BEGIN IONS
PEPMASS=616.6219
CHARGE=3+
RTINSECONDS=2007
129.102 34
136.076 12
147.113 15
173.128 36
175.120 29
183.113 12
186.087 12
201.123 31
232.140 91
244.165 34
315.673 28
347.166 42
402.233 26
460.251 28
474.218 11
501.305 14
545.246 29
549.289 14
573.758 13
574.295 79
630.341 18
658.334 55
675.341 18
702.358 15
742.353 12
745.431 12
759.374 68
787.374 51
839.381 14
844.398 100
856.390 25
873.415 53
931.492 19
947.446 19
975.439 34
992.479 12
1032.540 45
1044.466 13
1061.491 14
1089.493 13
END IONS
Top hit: AMRDAIEGMNGQNLDGR (confidence 99%)
Modified residues: none | Monoisotopic mass: 1846.8414 Da | Precursor mass error: +1.3 ppm | Explained intensity: 69% | Bonds covered: 13 of 16 | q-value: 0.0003 | Observed mass: 1846.844 Da | Order not shown by the fragments: A1-D4
Peak labels: 175.120 y1 | 232.140 y2 | 347.166 y3 | 460.251 y4 | 574.295 y5 | 702.358 y6 | 759.374 y7 | 873.415 y8 | 1061.491 y10 | 474.218 b4 | 545.246 b5 | 658.334 b6 | 787.374 b7 | 844.398 b8 | 975.439 b9 | 1089.493 b10 | 573.758 b11^2 | 742.353 y7-NH3 | 856.390 y8-NH3 | 1044.466 y10-NH3 | 630.341 a6 | 947.446 a9 | 186.087 GQ internal

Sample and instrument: The peptides come from proteins digested with trypsin. The data come from Q Exactive HF.